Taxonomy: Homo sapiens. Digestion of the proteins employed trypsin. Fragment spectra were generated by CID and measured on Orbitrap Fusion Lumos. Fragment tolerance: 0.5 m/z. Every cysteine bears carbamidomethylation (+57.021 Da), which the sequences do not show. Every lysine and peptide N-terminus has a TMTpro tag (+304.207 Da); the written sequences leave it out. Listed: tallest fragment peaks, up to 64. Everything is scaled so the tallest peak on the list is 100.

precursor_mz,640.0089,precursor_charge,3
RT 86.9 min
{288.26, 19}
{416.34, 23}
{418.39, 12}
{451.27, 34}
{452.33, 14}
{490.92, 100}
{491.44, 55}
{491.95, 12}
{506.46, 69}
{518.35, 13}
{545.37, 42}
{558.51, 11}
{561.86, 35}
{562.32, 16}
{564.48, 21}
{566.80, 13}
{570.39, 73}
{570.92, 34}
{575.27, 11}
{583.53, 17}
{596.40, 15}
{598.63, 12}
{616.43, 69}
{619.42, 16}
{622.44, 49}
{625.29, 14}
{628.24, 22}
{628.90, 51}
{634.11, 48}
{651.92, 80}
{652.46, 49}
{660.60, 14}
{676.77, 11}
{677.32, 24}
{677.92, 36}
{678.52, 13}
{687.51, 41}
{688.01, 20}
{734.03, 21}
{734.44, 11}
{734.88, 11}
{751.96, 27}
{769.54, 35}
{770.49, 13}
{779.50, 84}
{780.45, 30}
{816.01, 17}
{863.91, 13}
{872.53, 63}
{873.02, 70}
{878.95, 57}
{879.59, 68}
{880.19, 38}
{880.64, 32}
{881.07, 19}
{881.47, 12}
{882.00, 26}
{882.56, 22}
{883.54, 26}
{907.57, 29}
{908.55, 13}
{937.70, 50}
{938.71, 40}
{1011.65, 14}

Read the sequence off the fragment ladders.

The uncharged mass of the precursor at m/z 640.0089 (3+) is 1917.005 Da.

y ladder, read from the C-terminal end, beginning with water plus a proton (19.018):
y2 288.26: +269.24 = possibly L/I + R
y3 416.34: +128.08 = Q
y4 545.37: +129.03 = E
y5 616.43: +71.06 = A
y6 779.50: +163.07 = Y
y7 907.57: +128.07 = Q
The last y ion falls 1010.44 short of MH+, which corresponds to an unassigned stretch

Start at 1.007 (a proton) and follow the b series from the N-terminus:
b1 418.39: +417.38 = L/I with the terminal +304.21
b3 622.44: +204.05 = possibly F + G, or G + M(+15.99)
b4 769.54: +147.10 = F
b5 883.54: +114.00 = N
b6 1011.65: +128.11 = Q

Reading, N- to C-terminus: L[204.05]FNQQYAEQ[269.24] (unresolved stretches are given as masses). L = Leu or Ile.

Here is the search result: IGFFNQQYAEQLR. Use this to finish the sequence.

- GF: calculated 204.090, observed 204.05
- LR: calculated 269.185, observed 269.24
The whole peptide comes to 1917.007 Da, against 1917.005 measured.

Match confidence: confident, 99%
Ions assigned: y2 at 288.26, y3 at 416.34, b1 at 418.39, b6^2 at 506.46, y8^2 at 518.35, y4 at 545.37, b7^2 at 570.39, y9^2 at 575.27, y5 at 616.43, b3 at 622.44, prec-H2O^3 at 634.11, b8^2 at 651.92, b9^2 at 687.51, b10^2 at 751.96, b4 at 769.54, b4 13C at 770.49, y6 at 779.50, y6 13C at 780.45, b11^2 at 816.01, b12^2 at 872.53, b5 at 883.54, y7 at 907.57, y7 13C at 908.55, b6 at 1011.65